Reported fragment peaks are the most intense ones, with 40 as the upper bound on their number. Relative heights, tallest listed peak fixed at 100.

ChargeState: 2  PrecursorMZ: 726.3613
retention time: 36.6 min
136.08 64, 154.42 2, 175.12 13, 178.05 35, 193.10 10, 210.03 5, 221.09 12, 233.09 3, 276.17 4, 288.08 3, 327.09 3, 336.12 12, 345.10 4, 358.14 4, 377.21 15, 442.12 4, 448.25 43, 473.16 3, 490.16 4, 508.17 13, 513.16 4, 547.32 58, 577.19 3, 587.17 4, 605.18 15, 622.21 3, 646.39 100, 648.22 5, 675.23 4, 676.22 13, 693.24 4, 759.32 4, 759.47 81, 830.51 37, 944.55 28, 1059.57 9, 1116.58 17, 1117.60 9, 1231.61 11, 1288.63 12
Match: YGDGDNAIVVATTR - 99%
Modified residues: none
Chemical formula: C61H98N18O23
Bond coverage: 13 of 13
Source protein: Valine--tRNA ligase (valS, A0A9R0UC02)
Species: Amycolatopsis mediterranei
Observed mass: 1450.708 Da
Order taken from the database: none
Assigned peaks: 646.39 -> y_6 | 759.47 -> y_7 | 136.08 -> Imm-Y | 547.32 -> y_5 | 448.25 -> y_4 | 830.51 -> y_8 | 944.55 -> y_9 | 1116.58 -> y_11 | 605.18 -> b_6-NH3 | 377.21 -> y_3 | 676.22 -> b_7-NH3 | 175.12 -> y_1 | 508.17 -> b_5 | 221.09 -> b_2 | 1288.63 -> y_13 | 336.12 -> b_3 | 1231.61 -> y_12 | 193.10 -> a_2 | 1059.57 -> y_10 | 358.14 -> GDNA internal | 345.10 -> GDGD internal | 693.24 -> b_7 | 675.23 -> b_7-H2O | 276.17 -> y_2 | 490.16 -> b_5-H2O | 622.21 -> b_6 | 288.08 -> DGD internal

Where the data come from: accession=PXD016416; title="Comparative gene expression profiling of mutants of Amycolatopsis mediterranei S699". The sample was taken from Amycolatopsis mediterranei S699. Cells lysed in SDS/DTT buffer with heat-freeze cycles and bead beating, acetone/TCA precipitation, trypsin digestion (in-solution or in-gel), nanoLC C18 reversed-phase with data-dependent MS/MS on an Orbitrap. Proteins were proteolysed with trypsin. Analysis was carried out on Q Exactive.